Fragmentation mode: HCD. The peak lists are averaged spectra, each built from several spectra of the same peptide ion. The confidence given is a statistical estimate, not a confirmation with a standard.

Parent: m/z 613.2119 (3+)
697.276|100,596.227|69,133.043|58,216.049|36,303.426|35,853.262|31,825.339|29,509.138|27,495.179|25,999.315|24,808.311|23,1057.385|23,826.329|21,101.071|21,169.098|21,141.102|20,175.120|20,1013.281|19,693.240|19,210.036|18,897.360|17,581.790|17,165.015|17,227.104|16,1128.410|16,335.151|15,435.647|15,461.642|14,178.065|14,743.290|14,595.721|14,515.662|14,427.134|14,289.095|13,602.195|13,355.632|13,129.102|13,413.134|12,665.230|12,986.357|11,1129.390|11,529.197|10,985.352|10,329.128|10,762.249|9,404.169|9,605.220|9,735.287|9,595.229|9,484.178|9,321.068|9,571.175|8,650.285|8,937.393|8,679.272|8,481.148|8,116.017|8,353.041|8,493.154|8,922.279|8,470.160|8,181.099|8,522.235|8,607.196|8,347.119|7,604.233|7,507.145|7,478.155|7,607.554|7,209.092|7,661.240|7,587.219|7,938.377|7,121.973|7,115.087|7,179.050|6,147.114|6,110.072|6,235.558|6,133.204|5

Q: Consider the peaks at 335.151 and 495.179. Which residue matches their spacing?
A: Observed difference: 160.028. Matching residue: cysteine (C) with carbamidomethylation. Residue mass: 160.031.

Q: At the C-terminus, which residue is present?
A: That is arginine (R).

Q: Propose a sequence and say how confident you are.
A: {"TC[Carbamidomethyl]C[Carbamidomethyl]SPSC[Carbamidomethyl]C[Carbamidomethyl]QTTC[Carbamidomethyl]C[Carbamidomethyl]R": 0.99}

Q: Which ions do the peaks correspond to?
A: [(101.071, "imm. Q"), (133.043, "imm. C(cam)"), (175.120, "y(1)"), (335.151, "y(2)"), (404.169, "y(6)-H2O(2+)"), (478.155, "y(3)-NH3"), (481.148, "a(4)"), (484.178, "y(7)-H2O(2+)"), (495.179, "y(3)"), (509.138, "b(4)"), (596.227, "y(4)"), (607.196, "precursor-H2O(3+)"), (607.554, "precursor-NH3(3+)"), (665.230, "y(10)(2+)"), (679.272, "y(5)-H2O"), (693.240, "b(6)"), (697.276, "y(5)"), (808.311, "y(6)-NH3"), (825.339, "y(6)"), (826.329, "y(6) isotope"), (853.262, "b(7)"), (985.352, "y(7)"), (986.357, "y(7) isotope"), (1013.281, "b(8)"), (1128.410, "y(8)-NH3")]

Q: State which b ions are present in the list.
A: b4, b6, b7 and b8.

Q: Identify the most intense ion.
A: m/z 697.276: y(5), the last 5 residues (TTCCR), charge 1+.

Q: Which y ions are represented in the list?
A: y1, y2, y3, y4, y5, y6, y7 and y10.